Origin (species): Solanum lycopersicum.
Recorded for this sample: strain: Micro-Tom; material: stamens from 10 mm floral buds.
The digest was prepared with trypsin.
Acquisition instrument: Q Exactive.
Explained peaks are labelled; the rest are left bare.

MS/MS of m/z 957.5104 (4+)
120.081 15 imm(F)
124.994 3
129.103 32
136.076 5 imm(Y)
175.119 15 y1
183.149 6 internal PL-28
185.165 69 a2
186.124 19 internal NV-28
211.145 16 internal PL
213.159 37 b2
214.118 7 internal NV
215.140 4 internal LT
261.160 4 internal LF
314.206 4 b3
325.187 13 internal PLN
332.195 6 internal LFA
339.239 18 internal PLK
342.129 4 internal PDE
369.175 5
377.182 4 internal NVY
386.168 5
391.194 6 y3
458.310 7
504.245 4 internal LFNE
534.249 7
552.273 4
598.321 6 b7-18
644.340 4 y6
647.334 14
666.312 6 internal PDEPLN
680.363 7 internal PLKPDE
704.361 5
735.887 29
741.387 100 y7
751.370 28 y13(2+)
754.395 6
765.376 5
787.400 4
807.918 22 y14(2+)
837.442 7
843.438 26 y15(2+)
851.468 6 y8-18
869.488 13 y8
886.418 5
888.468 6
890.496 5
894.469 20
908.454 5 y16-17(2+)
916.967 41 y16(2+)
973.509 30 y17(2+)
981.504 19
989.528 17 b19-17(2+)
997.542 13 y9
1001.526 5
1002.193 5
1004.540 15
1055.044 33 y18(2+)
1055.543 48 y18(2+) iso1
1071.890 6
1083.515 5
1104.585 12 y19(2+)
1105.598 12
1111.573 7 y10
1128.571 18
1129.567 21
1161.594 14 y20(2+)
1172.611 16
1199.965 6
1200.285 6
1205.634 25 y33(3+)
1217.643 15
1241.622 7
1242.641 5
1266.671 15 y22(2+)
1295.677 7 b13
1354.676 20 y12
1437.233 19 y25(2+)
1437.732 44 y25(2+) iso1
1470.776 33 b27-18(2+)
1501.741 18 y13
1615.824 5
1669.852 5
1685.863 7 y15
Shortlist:
1. VLTGSGTPLKPDEPLNVYLFALFNENQKPGPVSER | near certain, 99%
Modified residues: none
Chemical formula: C174H272N44O53
Theoretical neutral mass: 3825.9941 Da
Precursor mass error: +4.8 ppm
Explained intensity: 72%
Bond coverage: 20 of 34
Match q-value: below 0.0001
Protein match: glucan endo-1,3-beta-D-glucosidase (LOC101265618, A0A3Q7J5D6)
Neutral mass: 3826.012 Da
Stretches of unproven order: V1-L2, G4-K10, P11-E13, P14-L15, N24-E25, G30-V32, S33-E34